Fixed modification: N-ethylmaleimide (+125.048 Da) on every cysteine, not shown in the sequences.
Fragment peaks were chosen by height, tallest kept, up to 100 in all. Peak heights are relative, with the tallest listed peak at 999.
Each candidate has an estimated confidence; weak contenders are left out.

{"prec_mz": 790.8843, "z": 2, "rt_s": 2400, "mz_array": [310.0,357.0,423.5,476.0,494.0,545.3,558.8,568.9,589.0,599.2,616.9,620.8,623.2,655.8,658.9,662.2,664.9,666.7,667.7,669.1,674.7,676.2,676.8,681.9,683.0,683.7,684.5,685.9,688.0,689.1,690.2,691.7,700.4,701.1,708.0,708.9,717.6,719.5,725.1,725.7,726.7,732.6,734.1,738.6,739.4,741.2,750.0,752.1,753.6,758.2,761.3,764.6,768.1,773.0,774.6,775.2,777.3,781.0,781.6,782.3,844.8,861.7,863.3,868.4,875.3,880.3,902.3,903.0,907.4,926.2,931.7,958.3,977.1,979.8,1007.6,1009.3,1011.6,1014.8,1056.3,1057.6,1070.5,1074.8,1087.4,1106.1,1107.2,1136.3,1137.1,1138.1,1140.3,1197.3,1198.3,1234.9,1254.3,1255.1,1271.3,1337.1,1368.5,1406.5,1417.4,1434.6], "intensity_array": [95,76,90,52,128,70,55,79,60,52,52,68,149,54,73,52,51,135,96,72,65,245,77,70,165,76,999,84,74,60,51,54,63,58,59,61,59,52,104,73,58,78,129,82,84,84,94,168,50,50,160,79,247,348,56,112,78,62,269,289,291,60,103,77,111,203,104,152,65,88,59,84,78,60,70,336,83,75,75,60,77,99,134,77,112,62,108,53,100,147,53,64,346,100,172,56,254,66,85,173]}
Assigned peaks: y2 or b3-NH3 = 310.0; y4-H2O = 476.0; y4 = 494.0; y10 2+ = 599.2; y5 = 623.2; y12 2+ = 684.5; b7 = 701.1; y13 2+ or y6-H2O = 734.1; y6 = 752.1; precursor-H2O 2+ = 781.6; y7-NH3 = 863.3; y7 = 880.3; b9 = 958.3; y8 = 1009.3; b10 = 1087.4; y9 = 1140.3; y10 = 1197.3; y10 iso1 = 1198.3; y11 = 1254.3; b12 = 1271.3; y12 = 1368.5; a13 = 1406.5; b13-NH3 = 1417.4; b13 = 1434.6
Call: LVNGGMEQEEALYK
Conf.: 0.99
Alternative assignments: none close
Calculated monoisotopic mass: 1579.7552 Da
Error: -0.7 ppm
Explained intensity: 39%
Bonds covered: 11 of 13
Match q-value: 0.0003
Observed mass: 1579.754 Da

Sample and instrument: Protease used: trypsin. Instrument = Orbitrap Fusion Lumos; fragmentation = CID. Fragment m/z values are accurate only to about 0.5.